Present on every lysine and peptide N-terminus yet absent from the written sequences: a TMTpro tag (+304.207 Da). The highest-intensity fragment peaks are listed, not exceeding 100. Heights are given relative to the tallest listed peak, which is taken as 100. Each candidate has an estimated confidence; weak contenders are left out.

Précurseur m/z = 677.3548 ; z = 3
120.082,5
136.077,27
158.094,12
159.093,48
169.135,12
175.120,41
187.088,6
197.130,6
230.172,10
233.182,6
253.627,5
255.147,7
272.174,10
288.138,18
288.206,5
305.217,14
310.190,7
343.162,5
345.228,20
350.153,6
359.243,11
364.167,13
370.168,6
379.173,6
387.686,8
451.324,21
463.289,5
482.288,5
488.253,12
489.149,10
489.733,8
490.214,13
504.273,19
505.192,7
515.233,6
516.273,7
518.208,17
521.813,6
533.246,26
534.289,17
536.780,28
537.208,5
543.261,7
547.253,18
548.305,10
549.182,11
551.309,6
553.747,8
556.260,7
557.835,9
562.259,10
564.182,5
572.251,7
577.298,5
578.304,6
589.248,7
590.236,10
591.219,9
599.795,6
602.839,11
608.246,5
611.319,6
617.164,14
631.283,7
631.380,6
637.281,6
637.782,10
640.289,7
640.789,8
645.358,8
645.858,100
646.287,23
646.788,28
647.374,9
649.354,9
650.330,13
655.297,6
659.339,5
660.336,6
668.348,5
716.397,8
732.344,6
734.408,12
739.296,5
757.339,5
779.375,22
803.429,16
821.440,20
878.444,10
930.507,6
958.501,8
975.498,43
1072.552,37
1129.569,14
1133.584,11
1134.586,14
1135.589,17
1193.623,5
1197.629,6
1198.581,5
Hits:
1. NDISSHPPVEGSYAPR, 0.99
Theoretical neutral mass: 2029.0190 Da; Explained intensity: 32%; Bond coverage: 11 of 15; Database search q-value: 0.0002; Protein: Staphylococcal nuclease domain-containing protein 1 (Snd1, Q78PY7); Species: Mus musculus; Stretches of unproven order: N1-D2, G11-A14
Assignments: immonium Y = 136.077, y1-NH3 = 158.094, y1 = 175.120, y2-NH3 = 255.147, y2 = 272.174, intact tag = 305.217, y9^2+ = 488.253, b2 = 534.289, y10^2+ = 536.780, b3 = 647.374, y6 = 650.330, b4-H2O = 716.397, b4 = 734.408, y7 = 779.375, b5-H2O = 803.429, b5 = 821.440, y8 = 878.444, a6 = 930.507, b6 = 958.501, y9 = 975.498, y10 = 1072.552, b8-NH3 = 1135.589

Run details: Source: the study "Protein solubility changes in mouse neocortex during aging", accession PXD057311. The biological source of the sample is Mus musculus. Experimental condition: run type: fraction series; material: neocortex; fraction: basic pH fraction 42. Digested with trypsin. Instrument and fragmentation method: Orbitrap Exploris 480, HCD.